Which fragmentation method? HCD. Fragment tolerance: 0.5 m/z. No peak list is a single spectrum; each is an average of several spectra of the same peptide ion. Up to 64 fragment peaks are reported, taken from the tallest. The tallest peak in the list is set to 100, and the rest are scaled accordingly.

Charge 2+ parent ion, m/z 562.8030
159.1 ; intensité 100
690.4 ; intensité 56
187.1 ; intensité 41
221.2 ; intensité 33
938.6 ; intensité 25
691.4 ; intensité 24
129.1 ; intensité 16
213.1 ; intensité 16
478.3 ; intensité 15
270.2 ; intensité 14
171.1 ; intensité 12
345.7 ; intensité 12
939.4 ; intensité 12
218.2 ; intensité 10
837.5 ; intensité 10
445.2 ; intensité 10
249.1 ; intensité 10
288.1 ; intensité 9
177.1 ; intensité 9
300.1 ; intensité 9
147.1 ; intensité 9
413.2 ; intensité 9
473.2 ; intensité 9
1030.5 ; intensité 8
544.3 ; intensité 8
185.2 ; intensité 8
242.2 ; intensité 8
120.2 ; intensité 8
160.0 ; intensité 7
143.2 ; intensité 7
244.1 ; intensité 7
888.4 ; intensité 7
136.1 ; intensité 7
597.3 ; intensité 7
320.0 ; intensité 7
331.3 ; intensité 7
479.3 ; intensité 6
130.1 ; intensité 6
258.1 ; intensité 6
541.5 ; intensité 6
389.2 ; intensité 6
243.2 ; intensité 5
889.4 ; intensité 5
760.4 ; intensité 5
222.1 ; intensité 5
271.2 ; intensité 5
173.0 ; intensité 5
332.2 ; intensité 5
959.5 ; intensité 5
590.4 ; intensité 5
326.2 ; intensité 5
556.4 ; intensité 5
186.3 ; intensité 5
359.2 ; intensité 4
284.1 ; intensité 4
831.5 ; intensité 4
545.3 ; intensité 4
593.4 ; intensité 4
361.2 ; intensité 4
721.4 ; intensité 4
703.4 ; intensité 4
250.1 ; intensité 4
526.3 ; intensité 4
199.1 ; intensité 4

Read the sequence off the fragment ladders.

Neutral mass 1123.591 Da (precursor m/z 562.8030, 2+).

y series, read from the C-terminus, beginning at water plus a proton (19.018):
y1 147.1: +128.1 = K/Q
y2 218.2: +71.1 = A
y3 331.3: +113.1 = L/I
y4 478.3: +147.0 = F
y5 593.4: +115.1 = D
y6 690.4: +97.0 = P
y7 837.5: +147.1 = F
y8 938.6: +101.1 = T
Difference between MH+ and the last y ion: 186.0 = a gap consistent with W, or A + D, or E + G, or S + V

The b ions, taken from the N-terminus, build up from a proton (1.007):
b 187.1: +186.1 = a gap consistent with W, or A + D, or E + G, or S + V
b 288.1: +101.0 = T

Together the steps give <gap 186.1>TFPDFLA(K/Q), with each open stretch written as its mass. I and L are not distinguished.

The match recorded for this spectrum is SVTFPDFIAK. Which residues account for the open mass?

- SV: calculated 186.100, observed 186.1
Calculated mass 1123.591 Da; observed 1123.591 Da.

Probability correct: 0.99
Peak assignments:
mz,ion
120.2,F immonium
129.1,y1-H2O
147.1,y1
159.1,a2
187.1,b2
218.2,y2
270.2,b3-H2O
288.1,b3
331.3,y3
345.7,y6++
478.3,y4
479.3,y4 iso1
593.4,y5
690.4,y6
691.4,y6 iso1
837.5,y7
938.6,y8
939.4,y8 iso1